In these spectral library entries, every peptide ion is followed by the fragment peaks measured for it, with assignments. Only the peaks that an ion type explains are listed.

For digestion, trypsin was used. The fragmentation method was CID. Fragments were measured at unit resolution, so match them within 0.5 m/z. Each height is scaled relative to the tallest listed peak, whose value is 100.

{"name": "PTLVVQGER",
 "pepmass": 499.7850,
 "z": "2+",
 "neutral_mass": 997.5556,
 "moz": [171.15, 175.05, 181.05, 199.00, 294.16, 304.20, 312.18, 361.18, 383.26, 393.28, 411.26, 412.25, 471.30, 472.31, 489.34, 490.58, 510.31, 588.32, 589.32, 620.45, 638.40, 639.51, 687.41, 688.37, 800.50, 801.48, 901.54, 902.60],
 "h": [5, 3, 11, 11, 19, 3, 18, 25, 20, 5, 34, 5, 4, 6, 45, 66, 7, 100, 17, 3, 11, 3, 64, 14, 75, 21, 21, 6],
 "ion": ["a2", "y1", "b2-H2O", "b2", "b3-H2O", "y2", "b3", "y3", "a4", "b4-H2O", "b4", "b4 M+1", "y4-H2O", "y4-NH3", "y4", "p-H2O^2", "b5", "y5", "y5 M+1", "b6-H2O", "b6", "b6 M+1", "y6", "y6 M+1", "y7", "y7 M+1", "y8", "y8 M+1"]}
Probability: 99%

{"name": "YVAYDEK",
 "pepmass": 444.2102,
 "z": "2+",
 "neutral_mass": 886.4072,
 "moz": [235.24, 258.26, 263.10, 276.13, 334.03, 391.22, 435.43, 554.25, 612.27, 625.30, 626.30, 724.37],
 "h": [33, 4, 28, 9, 2, 2, 10, 5, 10, 100, 5, 2],
 "ion": ["a2", "y2-H2O", "b2", "y2", "b3", "y3", "p-H2O^2", "y4", "b5", "y5", "y5 M+1", "y6"]}
Probability: 98%

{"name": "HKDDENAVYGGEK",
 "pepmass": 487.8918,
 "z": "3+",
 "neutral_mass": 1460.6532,
 "moz": [147.14, 370.30, 390.25, 405.81, 419.35, 455.35, 496.22, 553.30, 554.33, 625.35, 626.32, 652.38, 653.39, 723.43, 724.49, 810.43],
 "h": [5, 9, 21, 20, 19, 37, 6, 100, 24, 14, 5, 48, 10, 18, 7, 7],
 "ion": ["y1", "b6^2", "y4", "b7^2", "y8^2", "b8^2", "b4", "y5", "y5 M+1", "b5", "b5 M+1", "y6", "y6 M+1", "y7", "y7 M+1", "b7"]}
Probability: 99%